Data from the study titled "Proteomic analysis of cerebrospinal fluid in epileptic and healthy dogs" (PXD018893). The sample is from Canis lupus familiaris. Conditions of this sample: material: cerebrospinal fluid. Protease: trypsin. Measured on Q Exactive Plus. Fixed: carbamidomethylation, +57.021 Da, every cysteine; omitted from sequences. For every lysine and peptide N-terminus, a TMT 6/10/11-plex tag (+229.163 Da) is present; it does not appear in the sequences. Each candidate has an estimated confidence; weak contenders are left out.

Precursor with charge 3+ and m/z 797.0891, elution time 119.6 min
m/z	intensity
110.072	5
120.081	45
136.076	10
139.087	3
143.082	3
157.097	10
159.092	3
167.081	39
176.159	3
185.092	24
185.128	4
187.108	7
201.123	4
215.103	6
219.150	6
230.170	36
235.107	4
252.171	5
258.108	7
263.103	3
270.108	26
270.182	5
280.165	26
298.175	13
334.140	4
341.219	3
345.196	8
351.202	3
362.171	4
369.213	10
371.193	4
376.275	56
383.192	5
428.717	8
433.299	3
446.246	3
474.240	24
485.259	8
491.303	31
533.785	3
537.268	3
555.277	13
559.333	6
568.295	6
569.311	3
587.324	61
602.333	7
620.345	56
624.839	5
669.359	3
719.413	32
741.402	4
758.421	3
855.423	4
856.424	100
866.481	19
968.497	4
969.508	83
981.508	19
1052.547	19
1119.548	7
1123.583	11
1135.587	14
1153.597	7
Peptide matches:
1. DELPGDLPSLAADFVEDK - confident, 99%
PTMs: only the fixed ones
Chemical formula: C101[13C]8H171N21[15N]2O36
Precursor error: -0.5 ppm
Matched intensity: 89%
Bonds covered: 15 of 17
Protein's organism: Canis lupus
Observed mass: 2388.245 Da
Residues the ladder does not order: P4-G5, P8-S9
Ions assigned:
110.072	5	unassigned
120.081	45	imm(F)
136.076	10	unassigned
139.087	3	unassigned
143.082	3	AA internal
157.097	10	PS-CO internal
159.092	3	unassigned
167.081	39	PS-H2O internal
176.159	3	unassigned
185.092	24	PS internal
185.128	4	LA internal
187.108	7	unassigned
201.123	4	SL internal
215.103	6	unassigned
219.150	6	unassigned
230.170	36	cleaved tag
235.107	4	DF-CO internal
252.171	5	unassigned
258.108	7	AAD internal
263.103	3	DF internal
270.108	26	PGD internal
270.182	5	unassigned
280.165	26	LPS-H2O internal
298.175	13	LPS internal
334.140	4	ADF internal
341.219	3	unassigned
345.196	8	b1+
351.202	3	y4-H2O++
362.171	4	DFV internal
369.213	10	PSLA internal
371.193	4	LAAD internal
376.275	56	y1+
383.192	5	LPGD internal
428.717	8	unassigned
433.299	3	unassigned
446.246	3	a2+
474.240	24	b2+
485.259	8	unassigned
491.303	31	y2+
533.785	3	unassigned
537.268	3	unassigned
555.277	13	PSLAAD internal
559.333	6	a3+
568.295	6	unassigned
569.311	3	b3-H2O+
587.324	61	b3+
602.333	7	y3-H2O+
620.345	56	y3+
624.839	5	unassigned
669.359	3	unassigned
719.413	32	y4+
741.402	4	b5+
758.421	3	y12-H2O++
855.423	4	unassigned
856.424	100	b6+
866.481	19	y5+
968.497	4	unassigned
969.508	83	b7+
981.508	19	y6+
1052.547	19	y7+
1119.548	7	unassigned
1123.583	11	y8+
1135.587	14	b9-H2O+
1153.597	7	b9+